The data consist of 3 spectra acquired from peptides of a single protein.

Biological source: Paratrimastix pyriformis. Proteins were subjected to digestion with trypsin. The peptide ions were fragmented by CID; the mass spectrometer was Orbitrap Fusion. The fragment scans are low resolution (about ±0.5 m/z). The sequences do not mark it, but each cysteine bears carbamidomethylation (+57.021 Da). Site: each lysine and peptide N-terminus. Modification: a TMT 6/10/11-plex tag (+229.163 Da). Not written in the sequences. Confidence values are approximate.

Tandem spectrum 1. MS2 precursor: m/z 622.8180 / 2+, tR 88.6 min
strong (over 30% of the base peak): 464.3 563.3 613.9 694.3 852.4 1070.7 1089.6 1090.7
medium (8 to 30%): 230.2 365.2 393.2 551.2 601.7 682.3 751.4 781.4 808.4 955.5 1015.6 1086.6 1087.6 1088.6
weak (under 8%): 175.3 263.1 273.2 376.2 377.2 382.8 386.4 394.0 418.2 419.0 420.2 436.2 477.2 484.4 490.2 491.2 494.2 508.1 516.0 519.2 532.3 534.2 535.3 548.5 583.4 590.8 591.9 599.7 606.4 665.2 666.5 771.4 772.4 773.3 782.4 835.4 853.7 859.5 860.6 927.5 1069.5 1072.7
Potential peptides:
* YAVMGGFDR (very high, 99%)
Interpreted peaks: 175.3: y1; 273.2: y2-NH3; 365.2: a1; 393.2: b1; 436.2: a2; 464.3: b2; 477.2: y4-NH3; 494.2: y4; 534.2: y5-NH3; 535.3: a3; 551.2: y5; 563.3: b3; 613.9: precursor-H2O++; 665.2: y6-NH3; 682.3: y6; 694.3: b4; 751.4: b5; 781.4: y7; 782.4: y7 M+1; 808.4: b6; 835.4: y8-NH3; 852.4: y8; 927.5: a7; 955.5: b7; 1070.7: b8

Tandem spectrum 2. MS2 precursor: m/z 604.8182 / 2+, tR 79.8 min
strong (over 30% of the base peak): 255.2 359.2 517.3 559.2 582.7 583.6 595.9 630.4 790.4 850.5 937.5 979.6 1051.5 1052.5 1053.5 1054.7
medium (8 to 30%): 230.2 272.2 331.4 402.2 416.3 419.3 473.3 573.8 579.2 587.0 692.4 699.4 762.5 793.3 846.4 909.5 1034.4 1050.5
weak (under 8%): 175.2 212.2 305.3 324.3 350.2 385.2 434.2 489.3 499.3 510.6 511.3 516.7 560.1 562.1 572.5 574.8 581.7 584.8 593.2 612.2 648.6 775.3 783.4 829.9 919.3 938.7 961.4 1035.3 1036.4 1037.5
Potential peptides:
* EGTLCFPR (very high, 99%)
Interpreted peaks: 175.2: y1; 255.2: y2-NH3; 272.2: y2; 331.4: a1; 359.2: b1; 402.2: y3-NH3; 416.3: b2; 419.3: y3; 489.3: a3; 499.3: b3-H2O; 517.3: b3; 579.2: y4; 595.9: precursor-H2O++; 630.4: b4; 692.4: y5; 762.5: a5; 790.4: b5; 793.3: y6; 850.5: y7; 909.5: a6; 937.5: b6; 1034.4: b7; 1035.3: b7 M+1

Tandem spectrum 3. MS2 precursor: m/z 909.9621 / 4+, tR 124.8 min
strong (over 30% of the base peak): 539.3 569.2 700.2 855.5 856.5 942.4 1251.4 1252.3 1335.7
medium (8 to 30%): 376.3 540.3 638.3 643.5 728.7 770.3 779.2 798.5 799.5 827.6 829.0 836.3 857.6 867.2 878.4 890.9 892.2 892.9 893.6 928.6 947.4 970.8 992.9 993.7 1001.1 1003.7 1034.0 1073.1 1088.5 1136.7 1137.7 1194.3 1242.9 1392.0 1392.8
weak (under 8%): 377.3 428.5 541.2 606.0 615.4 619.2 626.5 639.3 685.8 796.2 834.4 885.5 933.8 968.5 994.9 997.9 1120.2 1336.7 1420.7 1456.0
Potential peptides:
* EQGHAIDTFGIGTNLVTCQNDPALGCVYK (very high, 99%)
Interpreted peaks: 376.3: y1; 377.3: y1 M+1; 428.5: y5++; 539.3: y2; 540.3: y2 M+1; 569.2: y8++; 626.5: y9++; 638.3: y3; 639.3: y3 M+1; 643.5: b10++; 700.2: b11++; 728.7: b12++; 779.2: b13++; 798.5: y4; 799.5: y4 M+1; 836.3: b14++; 855.5: y5; 856.5: y5 M+1; 892.9: b15++; 942.4: b16++; 968.5: y6; 992.9: b17++; 1120.2: y18++; 1136.7: y8 or b19++; 1251.4: b21++; 1392.0: b24++; 1456.0: b12

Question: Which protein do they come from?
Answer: Nicotinate phosphoribosyltransferase (PAPYR_260, A0ABQ8UV92).

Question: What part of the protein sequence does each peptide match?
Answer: EGTLCFPR (110-117), YAVMGGFDR (184-192), EQGHAIDTFGIGTNLVTCQNDPALGCVYK (361-389).

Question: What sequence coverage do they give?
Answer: 46 of 539 amino acid residues (9%).